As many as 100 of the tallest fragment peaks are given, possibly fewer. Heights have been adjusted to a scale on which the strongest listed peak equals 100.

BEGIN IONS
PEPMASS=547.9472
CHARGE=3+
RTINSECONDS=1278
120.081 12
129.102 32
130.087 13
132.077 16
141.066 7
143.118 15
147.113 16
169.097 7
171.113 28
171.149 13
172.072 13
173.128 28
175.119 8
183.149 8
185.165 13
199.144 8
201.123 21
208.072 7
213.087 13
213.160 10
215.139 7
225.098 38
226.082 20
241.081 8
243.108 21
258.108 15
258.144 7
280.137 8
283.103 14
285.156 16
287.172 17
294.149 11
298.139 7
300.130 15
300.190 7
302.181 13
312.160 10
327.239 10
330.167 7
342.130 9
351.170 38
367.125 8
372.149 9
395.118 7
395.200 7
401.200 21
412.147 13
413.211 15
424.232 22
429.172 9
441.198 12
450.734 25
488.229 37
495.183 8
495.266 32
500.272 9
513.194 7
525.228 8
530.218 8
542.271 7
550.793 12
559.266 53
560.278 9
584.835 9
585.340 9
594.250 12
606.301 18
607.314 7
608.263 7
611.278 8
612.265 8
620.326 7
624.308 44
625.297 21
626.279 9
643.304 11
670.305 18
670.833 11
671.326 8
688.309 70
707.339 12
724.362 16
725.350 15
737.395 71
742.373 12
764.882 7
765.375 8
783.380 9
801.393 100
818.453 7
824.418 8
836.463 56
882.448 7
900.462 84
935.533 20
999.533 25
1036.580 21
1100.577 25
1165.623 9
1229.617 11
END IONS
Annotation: y1 147.113, y2 294.149, y3 351.170, y4 488.229, y5 559.266, y5²⁺ 280.137, y6 688.309, y7 801.393, y7²⁺ 401.200, y8 900.462, y8²⁺ 450.734, y9 999.533, y9²⁺ 500.272, y10 1100.577, y10²⁺ 550.793, y11 1229.617, y14²⁺ 764.882, b2 171.113, b3 285.156, b4 413.211, b6 643.304, b7 742.373, y1-H2O 129.102, y1-NH3 130.087, y3-CH4SO 287.172, y4-CH4SO 424.232, y5-CH4SO 495.266, y6-CH4SO 624.308, y6-H2O 670.305, y7-CH4SO 737.395, y7-H2O 783.380, y8-CH4SO 836.463, y8-H2O 882.448, y9-CH4SO 935.533, y10-CH4SO 1036.580, y11-CH4SO 1165.623, y12-NH3²⁺ 670.833, b4-H2O 395.200, b5-NH3 525.228, b6-H2O 625.297, b6-NH3 626.279, b7-H2O 724.362, b7-NH3 725.350, b8-NH3 824.418, a2 143.118, precursor-NH3³⁺ 542.271, internal VV-CO 171.149, internal GN 172.072, internal TV-CO 173.128, internal VL-CO 185.165, internal VV 199.144, internal TV 201.123, internal VL 213.160, internal NQ 243.108, internal QE 258.108, internal GNQ 300.130, internal TVV 300.190, internal ETV 330.167, internal NQE 372.149, internal GNQE 429.172
Hits:
1. LGNQETVVLEAHGM(ox)K | 0.99
Molecular formula: C69H116N20O24S; Error: +0.3 ppm; Matched intensity: 76%; Observed mass: 1640.820 Da

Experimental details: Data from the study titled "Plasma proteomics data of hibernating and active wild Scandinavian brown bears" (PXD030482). The sample material stems from Ursus arctos arctos. Proteins were cut into peptides with trypsin. The instrument in this experiment was Q Exactive HF; ions were fragmented by HCD.